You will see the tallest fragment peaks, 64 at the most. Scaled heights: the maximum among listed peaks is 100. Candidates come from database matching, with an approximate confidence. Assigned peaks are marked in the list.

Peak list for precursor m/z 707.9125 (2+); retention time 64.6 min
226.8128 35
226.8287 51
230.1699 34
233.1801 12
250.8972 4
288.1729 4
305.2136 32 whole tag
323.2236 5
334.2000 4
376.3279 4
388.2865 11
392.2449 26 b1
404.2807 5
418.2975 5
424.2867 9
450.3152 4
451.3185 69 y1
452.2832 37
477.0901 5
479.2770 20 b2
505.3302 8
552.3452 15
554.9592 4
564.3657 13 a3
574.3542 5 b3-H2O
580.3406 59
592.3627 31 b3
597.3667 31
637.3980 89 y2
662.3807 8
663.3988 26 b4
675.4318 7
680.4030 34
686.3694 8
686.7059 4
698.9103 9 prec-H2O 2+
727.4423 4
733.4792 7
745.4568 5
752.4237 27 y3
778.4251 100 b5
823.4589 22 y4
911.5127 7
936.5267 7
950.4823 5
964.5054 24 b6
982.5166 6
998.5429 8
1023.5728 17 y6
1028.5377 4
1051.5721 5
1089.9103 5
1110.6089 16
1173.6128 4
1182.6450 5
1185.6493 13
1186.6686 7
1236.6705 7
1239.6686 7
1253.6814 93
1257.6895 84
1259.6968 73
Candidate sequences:
#1 [TMTpro]-SSLADWK[TMTpro] (secure)
Elemental formula: C52[13C]14H105N11[15N]4O18; Monoisotopic mass: 1413.8113 Da; Share of listed intensity explained: 40%; Bond coverage: 6 of 6; Source protein: Putative siderophore biosynthesis protein IucC (iucC, Q6MMQ2); Position in protein: 2-8; Protein's organism: Bdellovibrio bacteriovorus; Measured neutral mass: 1413.810 Da

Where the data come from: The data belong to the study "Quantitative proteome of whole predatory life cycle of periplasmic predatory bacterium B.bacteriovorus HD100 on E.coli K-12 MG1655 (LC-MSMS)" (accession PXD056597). The sample originates from Bdellovibrio bacteriovorus HD100. Sample conditions: strain: HD100 and K-12 MG1655; material: cell pellet; genotype: wild type; medium: Ca/HEPES buffer. Digestion protease: trypsin. Source instrument: Orbitrap Fusion Lumos.